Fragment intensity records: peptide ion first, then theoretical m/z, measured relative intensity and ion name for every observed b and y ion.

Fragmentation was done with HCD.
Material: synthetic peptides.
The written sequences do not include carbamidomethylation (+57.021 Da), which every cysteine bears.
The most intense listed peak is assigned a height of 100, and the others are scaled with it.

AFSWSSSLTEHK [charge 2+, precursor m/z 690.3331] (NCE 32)
147.113 10 y1
219.113 47 b2
284.172 35 y2
306.145 25 b3
413.214 9 y3
444.725 2 y8²⁺
492.224 1 b4
514.262 20 y4
537.764 10 y9²⁺
579.256 2 b5
581.280 16 y10²⁺
627.346 10 y5
654.815 4 y11²⁺
714.378 27 y6
801.410 50 y7
888.442 100 y8
1074.521 32 y9
1161.553 49 y10
1233.553 1 b11
1308.622 1 y11

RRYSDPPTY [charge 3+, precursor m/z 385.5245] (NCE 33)
157.108 2 b2²⁺
182.081 22 y1
238.640 1 b3²⁺
282.156 4 b4²⁺
283.129 1 y2
313.210 1 b2
339.670 100 b5²⁺
380.182 1 y3
388.196 30 b6²⁺
436.722 3 b7²⁺
476.273 1 b3
487.246 1 b8²⁺
563.305 2 b4
678.332 10 b5

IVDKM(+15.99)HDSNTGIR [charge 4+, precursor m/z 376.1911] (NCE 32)
144.605 2 y2²⁺
173.116 1 y3²⁺
175.119 87 y1
213.160 13 b2
223.640 3 y4²⁺
288.203 52 y2
345.224 100 y3
370.692 1 b6²⁺
386.513 1 b10³⁺
428.205 5 b7²⁺
446.272 10 y4
471.721 3 b8²⁺
523.738 1 y9²⁺
528.743 4 b9²⁺
560.315 2 y5
647.347 3 y6
762.374 2 y7

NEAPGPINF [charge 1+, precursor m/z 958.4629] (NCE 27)
244.093 3 b2
280.129 2 y2
315.130 3 b3
393.213 1 y3
412.183 1 b4
469.204 1 b5
490.266 9 y4
547.287 3 y5
566.257 1 b6
644.340 100 y6
679.341 3 b7
715.377 14 y7
793.384 2 b8

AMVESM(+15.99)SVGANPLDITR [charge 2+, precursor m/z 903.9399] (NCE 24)
175.119 5 y1
203.085 18 b2
276.167 17 y2
302.153 8 b3
389.251 10 y3
431.196 5 b4
504.278 9 y4
518.228 3 b5
645.330 4 y12²⁺
665.263 8 b6
688.846 6 y13²⁺
714.414 37 y6
752.295 7 b7
753.367 10 y14²⁺
802.901 15 y15²⁺
828.457 24 y7
851.364 10 b8
899.495 12 y8
956.516 100 y9
979.422 6 b10
1055.584 20 y10
1093.465 11 b11
1142.616 28 y11
1289.652 12 y12
1376.684 22 y13
1418.629 4 b14
1505.726 12 y14
1531.713 3 b15
1604.795 4 y15

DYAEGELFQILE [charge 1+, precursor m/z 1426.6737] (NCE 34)
148.060 5 y1
279.098 28 b2
350.135 42 b3
374.229 5 y3
479.177 40 b4
536.199 24 b5
665.241 100 b6
778.325 71 b7
925.394 33 b8
1053.452 16 b9
1166.536 9 b10

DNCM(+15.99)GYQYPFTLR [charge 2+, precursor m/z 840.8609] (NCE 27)
175.119 10 y1
230.077 5 b2
288.203 8 y2
389.251 11 y3
390.108 13 b3
536.319 5 y4
537.143 5 b4
544.282 1 y8²⁺
594.165 5 b5
633.372 100 y5
646.311 3 y10²⁺
726.326 22 y11²⁺
757.228 7 b6
783.347 1 y12²⁺
796.435 52 y6
885.287 5 b7
924.494 42 y7
1048.350 9 b8
1087.557 13 y8
1144.579 43 y9
1291.614 14 y10
1393.519 1 b11
1451.645 2 y11
1506.603 1 b12

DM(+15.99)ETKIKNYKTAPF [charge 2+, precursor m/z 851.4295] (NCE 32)
166.086 1 y1
263.070 11 b2
263.139 100 y2
334.176 11 y3
392.112 6 b3
493.160 6 b4
563.319 4 y5
605.353 1 y10²⁺
621.255 2 b5
634.321 5 b10²⁺
655.877 3 y11²⁺
684.845 4 b11²⁺
720.364 19 b12²⁺
726.382 1 y6
734.339 7 b6
768.890 3 b13²⁺
793.916 2 y13²⁺
840.425 2 y7
862.434 2 b7
968.520 5 y8
976.477 1 b8
1081.604 3 y9
1139.540 3 b9
1209.699 2 y10
1267.635 2 b10
1439.720 4 b12

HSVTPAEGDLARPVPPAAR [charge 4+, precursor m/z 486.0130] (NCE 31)
175.119 19 y1
207.627 3 y4²⁺
225.098 12 b2
256.153 13 y5²⁺
261.637 7 b5²⁺
297.156 6 b6²⁺
317.193 3 y3
324.167 8 b3
354.214 3 y7²⁺
414.246 26 y4
425.214 56 b4
467.783 14 y9²⁺
511.299 19 y5
524.325 40 y10²⁺
581.838 18 y11²⁺
593.304 29 b6
610.349 100 y12²⁺
617.812 2 b12²⁺
674.870 66 y13²⁺
707.420 14 y7
710.389 24 y14²⁺
715.873 7 b14²⁺